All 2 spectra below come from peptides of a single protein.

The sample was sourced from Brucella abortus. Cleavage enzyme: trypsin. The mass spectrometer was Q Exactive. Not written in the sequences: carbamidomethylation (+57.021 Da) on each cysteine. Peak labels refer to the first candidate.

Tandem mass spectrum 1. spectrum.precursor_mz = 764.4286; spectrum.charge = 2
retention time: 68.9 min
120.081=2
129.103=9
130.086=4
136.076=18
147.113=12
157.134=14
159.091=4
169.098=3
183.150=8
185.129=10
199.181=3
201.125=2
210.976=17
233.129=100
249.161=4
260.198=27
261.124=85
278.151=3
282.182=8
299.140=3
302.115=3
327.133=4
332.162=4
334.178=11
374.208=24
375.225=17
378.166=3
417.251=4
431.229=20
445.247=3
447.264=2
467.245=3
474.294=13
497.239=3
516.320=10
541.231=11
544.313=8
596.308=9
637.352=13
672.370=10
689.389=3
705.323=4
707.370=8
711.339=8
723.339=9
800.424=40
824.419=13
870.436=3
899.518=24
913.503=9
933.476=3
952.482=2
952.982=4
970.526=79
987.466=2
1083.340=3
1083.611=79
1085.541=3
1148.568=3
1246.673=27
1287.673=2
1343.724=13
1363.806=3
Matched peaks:
mz,ion
147.11,y1
260.20,y2
375.23,y3
474.29,y4
637.35,y5
800.42,y6
913.50,y7
970.53,y8
1083.61,y9
1246.67,y10
1343.72,y11
672.37,y11++
185.13,b2
282.18,b3
445.25,b4
129.10,y1-H2O
130.09,y1-NH3
157.13,a2
417.25,a4
169.10,internal AP
233.13,internal PY-CO
261.12,internal PY
299.14,internal YY-CO
327.13,internal YY
332.16,internal APY
334.18,internal YLG
374.21,internal PYL
378.17,internal YVD
431.23,internal PYLG
447.26,internal YLGI
497.24,internal GIYY
541.23,internal YYVD
544.31,internal PYLGI
136.08,Imm-Y
Peptide: LAPYLGIYYVDIK
How sure: 99%

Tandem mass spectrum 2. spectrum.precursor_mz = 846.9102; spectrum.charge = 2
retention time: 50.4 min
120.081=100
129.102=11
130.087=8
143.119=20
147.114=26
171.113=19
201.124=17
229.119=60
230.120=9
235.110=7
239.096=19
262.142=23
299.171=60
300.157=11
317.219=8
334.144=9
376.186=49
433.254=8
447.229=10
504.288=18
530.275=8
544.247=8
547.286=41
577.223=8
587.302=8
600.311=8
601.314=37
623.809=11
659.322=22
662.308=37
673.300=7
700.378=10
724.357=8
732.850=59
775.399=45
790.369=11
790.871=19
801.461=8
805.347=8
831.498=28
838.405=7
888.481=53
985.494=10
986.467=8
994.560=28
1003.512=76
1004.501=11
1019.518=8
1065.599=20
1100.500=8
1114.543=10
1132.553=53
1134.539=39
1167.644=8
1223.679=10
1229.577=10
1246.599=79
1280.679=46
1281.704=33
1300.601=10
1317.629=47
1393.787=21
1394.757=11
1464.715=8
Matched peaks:
mz,ion
147.11,y1
262.14,y2
547.29,y4
662.31,y5
775.40,y6
888.48,y7
1003.51,y8
1132.55,y9
1246.60,y10
623.81,y10++
1317.63,y11
659.32,y11++
1464.72,y12
732.85,y12++
790.37,y13++
229.12,b2
376.19,b3
447.23,b4
805.35,b7
129.10,y1-H2O
130.09,y1-NH3
985.49,y8-H2O
986.47,y8-NH3
1114.54,y9-H2O
1229.58,y10-NH3
1300.60,y11-NH3
544.25,b5-NH3
201.12,a2
838.41,parent-NH3++
334.14,internal DFA
120.08,Imm-F
230.12,b2 13C
790.87,y13++ 13C
Peptide: LDFANEDILDREDK
How sure: 99%
Another precursor seems to contribute: AVQIGGTAYGTTQVVVK, 2+, precursor 846.47. Ions: b2 171.11, b3 299.17, y8 831.50, y9 994.56, b11 1019.52, y10 1065.60

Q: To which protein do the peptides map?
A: Oligopeptide ABC transporter, periplasmic oligopeptide-binding protein (BruAb2_0685, Q577U2).

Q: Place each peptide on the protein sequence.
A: LAPYLGIYYVDIK (274-286), LDFANEDILDREDK (341-354).

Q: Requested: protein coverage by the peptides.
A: That is 27 of 525 residues, so 5%.